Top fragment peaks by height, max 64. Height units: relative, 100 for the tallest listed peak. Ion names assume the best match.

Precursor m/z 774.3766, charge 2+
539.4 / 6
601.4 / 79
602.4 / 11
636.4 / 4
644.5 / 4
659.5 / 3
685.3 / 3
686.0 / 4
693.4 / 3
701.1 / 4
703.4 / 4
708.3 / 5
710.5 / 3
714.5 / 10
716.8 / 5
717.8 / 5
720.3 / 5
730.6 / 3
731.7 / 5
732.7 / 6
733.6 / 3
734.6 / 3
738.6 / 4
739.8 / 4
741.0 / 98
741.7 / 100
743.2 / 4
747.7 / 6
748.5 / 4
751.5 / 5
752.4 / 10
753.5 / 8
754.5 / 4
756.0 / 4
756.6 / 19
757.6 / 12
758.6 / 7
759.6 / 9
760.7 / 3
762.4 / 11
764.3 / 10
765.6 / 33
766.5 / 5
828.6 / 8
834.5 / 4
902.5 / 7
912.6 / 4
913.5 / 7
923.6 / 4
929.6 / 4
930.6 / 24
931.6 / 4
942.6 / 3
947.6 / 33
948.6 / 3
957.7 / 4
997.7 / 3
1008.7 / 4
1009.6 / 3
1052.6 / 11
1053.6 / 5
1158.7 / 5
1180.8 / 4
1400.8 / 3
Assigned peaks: 601.4 (y5+) | 765.6 (precursor-H2O++) | 947.6 (b8+) | 930.6 (b8-NH3+) | 602.4 (y5+ 13C) | 714.5 (y6+) | 828.6 (y7+) | 1158.7 (y10+) | 703.4 (b6-NH3+) | 957.7 (y8+) | 929.6 (b8-H2O+) | 931.6 (b8-NH3+ 13C) | 834.5 (b7+) | 948.6 (b8+ 13C)
Peptide matches:
1. LFESNENLPSNQR - confident, 99%
Modifications: none
Formula: C65H102N20O24
Explained intensity: 33%
Bond coverage: 5 of 12
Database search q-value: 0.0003
Neutral mass: 1546.739 Da
Order not shown by the fragments: L1-E3, S4-N5, P9-R13

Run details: Sample source (organism): Mus musculus. Sample conditions: strain: C57BL/6; material: brain cortex. Digestion enzyme: trypsin. Note that the data were acquired on Orbitrap Fusion Lumos with CID fragmentation. Fragment tolerance: 0.5 m/z.